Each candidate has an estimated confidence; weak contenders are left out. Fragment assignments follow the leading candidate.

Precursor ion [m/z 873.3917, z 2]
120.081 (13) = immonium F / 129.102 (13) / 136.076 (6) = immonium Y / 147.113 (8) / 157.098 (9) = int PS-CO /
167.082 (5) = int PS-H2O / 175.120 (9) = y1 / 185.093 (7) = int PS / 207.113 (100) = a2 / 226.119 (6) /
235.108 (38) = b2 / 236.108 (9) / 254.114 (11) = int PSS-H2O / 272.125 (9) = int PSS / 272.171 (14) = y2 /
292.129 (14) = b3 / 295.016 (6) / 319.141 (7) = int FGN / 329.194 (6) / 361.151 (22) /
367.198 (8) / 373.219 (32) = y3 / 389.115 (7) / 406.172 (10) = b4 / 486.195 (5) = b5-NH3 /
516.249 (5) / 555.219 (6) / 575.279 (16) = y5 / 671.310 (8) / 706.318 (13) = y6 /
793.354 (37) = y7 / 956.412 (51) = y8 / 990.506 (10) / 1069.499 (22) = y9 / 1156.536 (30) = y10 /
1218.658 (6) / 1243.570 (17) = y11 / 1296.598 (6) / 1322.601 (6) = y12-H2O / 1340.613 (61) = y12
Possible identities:
1) SFGNPSSLYSMSDTPR | almost certain, 99%
Calculated mass: 1744.7726 Da | Explained intensity: 81% | Bond coverage: 13 of 15 | Precursor neutral mass: 1744.769 Da | Residues the ladder does not order: S1-F2, S12-D13

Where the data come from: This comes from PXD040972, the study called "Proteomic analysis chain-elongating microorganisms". Recorded for this sample: organism: Clostridium kluyveri-dominated enrichment culture; material: cell pellet; medium: mineral medium. Peptides were produced with trypsin as the protease. Instrument: Q Exactive; fragmentation: HCD.